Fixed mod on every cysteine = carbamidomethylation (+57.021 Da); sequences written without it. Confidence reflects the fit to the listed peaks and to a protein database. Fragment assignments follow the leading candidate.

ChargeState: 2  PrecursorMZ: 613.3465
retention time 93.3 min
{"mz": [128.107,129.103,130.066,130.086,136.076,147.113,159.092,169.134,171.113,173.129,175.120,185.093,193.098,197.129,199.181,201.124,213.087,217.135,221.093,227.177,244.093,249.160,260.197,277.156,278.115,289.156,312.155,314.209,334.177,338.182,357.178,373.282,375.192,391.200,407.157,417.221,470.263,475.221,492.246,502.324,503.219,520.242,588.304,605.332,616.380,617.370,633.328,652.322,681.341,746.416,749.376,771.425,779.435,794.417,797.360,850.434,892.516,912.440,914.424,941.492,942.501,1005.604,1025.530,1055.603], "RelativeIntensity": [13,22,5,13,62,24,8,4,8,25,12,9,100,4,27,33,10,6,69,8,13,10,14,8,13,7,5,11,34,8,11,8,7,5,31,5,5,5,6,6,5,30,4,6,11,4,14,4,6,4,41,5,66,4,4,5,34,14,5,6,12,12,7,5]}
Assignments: 147.113 y1, 260.197 y2, 373.282 y3, 502.324 y4, 779.435 y6, 892.516 y7, 1005.604 y8, 221.093 b2, 334.177 b3, 129.103 y1-H2O, 130.086 y1-NH3, 193.098 a2, 199.181 LI-CO internal, 227.177 LI internal, 244.093 NE internal, 249.160 YL-CO internal, 277.156 YL internal, 278.115 YN internal, 357.178 NEI internal, 391.200 IYN internal, 407.157 YNE internal, 470.263 NEII internal, 520.242 IYNE internal, 136.076 Y immonium
Call: GYLIYNEIIK 0.99
Formula: C59H92N12O16 | Precursor error: +2.5 ppm | Share of listed intensity explained: 64% | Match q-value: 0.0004
Likely co-fragmented peptide: SLLYPWYQR, charge 2, m/z 613.32; its peaks: 175.120 y1, 201.124 b2, 314.209 b3, 652.322 y4, 749.376 y5, 912.440 y6, 1025.530 y7

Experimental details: In terms of species, the sample is from Bombyx mori. Conditions of this sample: material: whole animal; time: pupa, day 3 post-pupation; stage: pupa. The sample was digested using trypsin. Spectra were acquired by HCD fragmentation; the instrument was Orbitrap Exploris 480.